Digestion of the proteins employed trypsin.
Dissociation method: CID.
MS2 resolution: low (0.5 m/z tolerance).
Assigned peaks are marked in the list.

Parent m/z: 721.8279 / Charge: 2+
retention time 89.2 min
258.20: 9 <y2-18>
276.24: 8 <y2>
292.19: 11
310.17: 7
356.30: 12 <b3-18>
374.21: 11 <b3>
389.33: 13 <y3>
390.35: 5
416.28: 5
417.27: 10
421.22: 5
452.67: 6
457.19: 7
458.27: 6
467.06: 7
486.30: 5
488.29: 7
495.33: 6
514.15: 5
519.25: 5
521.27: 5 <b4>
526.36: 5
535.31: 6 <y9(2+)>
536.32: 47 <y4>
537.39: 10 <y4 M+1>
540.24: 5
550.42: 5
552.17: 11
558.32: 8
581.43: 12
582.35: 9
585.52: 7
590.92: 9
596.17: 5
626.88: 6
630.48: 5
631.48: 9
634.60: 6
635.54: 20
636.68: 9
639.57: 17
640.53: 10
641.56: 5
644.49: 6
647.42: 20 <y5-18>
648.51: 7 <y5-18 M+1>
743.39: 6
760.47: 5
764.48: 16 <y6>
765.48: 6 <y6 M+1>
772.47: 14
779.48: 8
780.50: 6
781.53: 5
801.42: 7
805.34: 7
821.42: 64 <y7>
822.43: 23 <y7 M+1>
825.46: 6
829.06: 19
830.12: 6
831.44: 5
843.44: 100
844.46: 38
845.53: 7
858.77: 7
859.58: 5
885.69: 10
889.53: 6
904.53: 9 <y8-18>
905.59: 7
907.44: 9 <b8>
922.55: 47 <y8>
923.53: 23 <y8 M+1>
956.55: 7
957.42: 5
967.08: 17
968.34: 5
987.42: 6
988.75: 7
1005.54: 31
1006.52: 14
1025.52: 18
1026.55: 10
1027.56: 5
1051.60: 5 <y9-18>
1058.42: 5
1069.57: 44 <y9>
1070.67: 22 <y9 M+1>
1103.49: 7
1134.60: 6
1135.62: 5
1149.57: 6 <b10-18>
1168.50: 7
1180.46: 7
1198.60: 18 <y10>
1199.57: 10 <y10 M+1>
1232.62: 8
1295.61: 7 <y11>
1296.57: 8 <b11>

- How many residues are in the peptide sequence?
  It contains 12 residues.

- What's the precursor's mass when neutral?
  1441.641 Da, i.e. (m/z − 1.00728) × 2.

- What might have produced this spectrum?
  M[Oxidation]PEM[Oxidation]TGVEFLEK
Confidence in the match: high

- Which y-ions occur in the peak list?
  y2, y3, y4, y6, y7, y8, y9, y10 and y11.

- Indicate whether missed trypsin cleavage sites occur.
  It has none.

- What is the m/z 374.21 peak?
  Ion b3 is the peak at m/z 374.21: the first 3 residues (MPE), charge 1+.